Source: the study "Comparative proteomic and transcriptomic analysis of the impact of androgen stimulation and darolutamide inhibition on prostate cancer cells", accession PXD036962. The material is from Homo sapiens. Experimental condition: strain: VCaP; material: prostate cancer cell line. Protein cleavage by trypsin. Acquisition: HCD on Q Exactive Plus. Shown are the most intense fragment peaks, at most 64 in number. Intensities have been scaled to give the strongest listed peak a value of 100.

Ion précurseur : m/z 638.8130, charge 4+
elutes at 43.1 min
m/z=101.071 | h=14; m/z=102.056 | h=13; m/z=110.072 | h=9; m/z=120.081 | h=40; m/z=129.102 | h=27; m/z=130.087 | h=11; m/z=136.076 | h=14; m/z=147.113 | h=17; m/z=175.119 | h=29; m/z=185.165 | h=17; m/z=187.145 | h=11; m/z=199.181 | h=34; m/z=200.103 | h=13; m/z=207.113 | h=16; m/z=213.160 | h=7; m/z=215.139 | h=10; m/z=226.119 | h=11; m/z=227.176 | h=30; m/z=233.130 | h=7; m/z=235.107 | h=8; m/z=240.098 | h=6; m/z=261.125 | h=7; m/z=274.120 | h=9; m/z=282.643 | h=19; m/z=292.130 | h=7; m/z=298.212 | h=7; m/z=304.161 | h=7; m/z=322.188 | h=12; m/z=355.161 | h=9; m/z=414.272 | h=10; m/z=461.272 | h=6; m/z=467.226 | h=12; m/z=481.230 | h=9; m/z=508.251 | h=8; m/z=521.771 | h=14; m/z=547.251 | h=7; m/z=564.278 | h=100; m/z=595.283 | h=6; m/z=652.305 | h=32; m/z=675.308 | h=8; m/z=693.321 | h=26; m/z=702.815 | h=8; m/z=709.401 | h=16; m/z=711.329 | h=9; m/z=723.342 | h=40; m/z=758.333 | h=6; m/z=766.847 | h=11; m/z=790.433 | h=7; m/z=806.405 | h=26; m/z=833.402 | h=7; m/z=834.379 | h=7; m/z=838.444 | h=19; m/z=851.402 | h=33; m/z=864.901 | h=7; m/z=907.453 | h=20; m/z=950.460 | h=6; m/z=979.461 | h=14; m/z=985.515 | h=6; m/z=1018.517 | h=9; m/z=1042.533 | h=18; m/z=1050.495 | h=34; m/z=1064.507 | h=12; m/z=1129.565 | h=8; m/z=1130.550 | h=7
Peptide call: KM[Oxidation]QQENM[Oxidation]KPQEQLTLEPYER (high)
Modifications: oxidation on M2 and oxidation on M7; Elemental formula: C107H174N30O38S2; Theoretical neutral mass: 2551.2047 Da; Error: +7.1 ppm; Explained intensity: 34%; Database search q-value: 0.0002; Protein's organism: Homo sapiens; Order taken from the database: K1-E11
Marked peaks: 101.071 is imm Q; 102.056 is imm E; 136.076 is imm Y; 175.119 is y1; 282.643 is y4^2+; 304.161 is y2; 355.161 is int. PQE; 467.226 is y3; 547.251 is y4-17; 564.278 is y4; 675.308 is y5-18; 693.321 is y5; 702.815 is b11^2+; 758.333 is b12-17^2+; 766.847 is b12^2+; 806.405 is y6; 864.901 is b14-18^2+; 907.453 is y7